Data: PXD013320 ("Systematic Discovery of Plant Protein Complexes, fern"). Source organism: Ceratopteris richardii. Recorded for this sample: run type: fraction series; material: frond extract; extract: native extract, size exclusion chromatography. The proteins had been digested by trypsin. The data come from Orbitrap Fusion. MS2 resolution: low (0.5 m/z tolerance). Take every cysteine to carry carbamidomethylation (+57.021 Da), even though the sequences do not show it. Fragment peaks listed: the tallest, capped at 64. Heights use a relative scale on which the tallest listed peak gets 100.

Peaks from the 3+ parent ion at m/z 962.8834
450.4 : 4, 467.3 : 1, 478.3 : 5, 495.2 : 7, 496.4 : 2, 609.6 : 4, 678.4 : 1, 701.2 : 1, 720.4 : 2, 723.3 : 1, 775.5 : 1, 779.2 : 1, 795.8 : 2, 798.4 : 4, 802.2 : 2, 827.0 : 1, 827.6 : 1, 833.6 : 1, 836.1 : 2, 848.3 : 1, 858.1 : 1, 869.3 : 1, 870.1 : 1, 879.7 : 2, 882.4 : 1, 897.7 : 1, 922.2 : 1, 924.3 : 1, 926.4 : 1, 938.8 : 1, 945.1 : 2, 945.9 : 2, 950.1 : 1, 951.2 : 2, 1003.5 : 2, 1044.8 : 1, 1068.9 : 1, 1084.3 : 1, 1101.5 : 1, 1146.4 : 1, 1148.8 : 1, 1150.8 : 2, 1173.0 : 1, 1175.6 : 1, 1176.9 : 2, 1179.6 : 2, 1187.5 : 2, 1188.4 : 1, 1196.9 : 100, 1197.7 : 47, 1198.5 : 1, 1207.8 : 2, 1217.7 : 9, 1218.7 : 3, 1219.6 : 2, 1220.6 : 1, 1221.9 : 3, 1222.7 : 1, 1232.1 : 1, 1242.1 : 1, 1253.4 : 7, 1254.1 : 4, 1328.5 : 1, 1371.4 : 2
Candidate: GPNLLPPEILKPDITAPGLNILAAYTGK - good
Mods: none | Molecular formula: C134H220N32O38 | Calculated mass: 2885.6266 Da | Backbone bonds with an ion: 3 of 27 | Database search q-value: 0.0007 | Protein: Subtilisin-like protease SBT1.7 (KP509_16G007400, A0A8T2SYH5) | Residues: 506-533 | Residues the ladder does not order: G1-L4, P6-A16, P17-K28
Interpreted peaks: 450.4 y4-H2O; 478.3 b5-NH3; 495.2 b5; 496.4 b5 13C; 798.4 y23+++; 1196.9 y23++; 1217.7 y12; 1218.7 y12 13C; 1253.4 y24++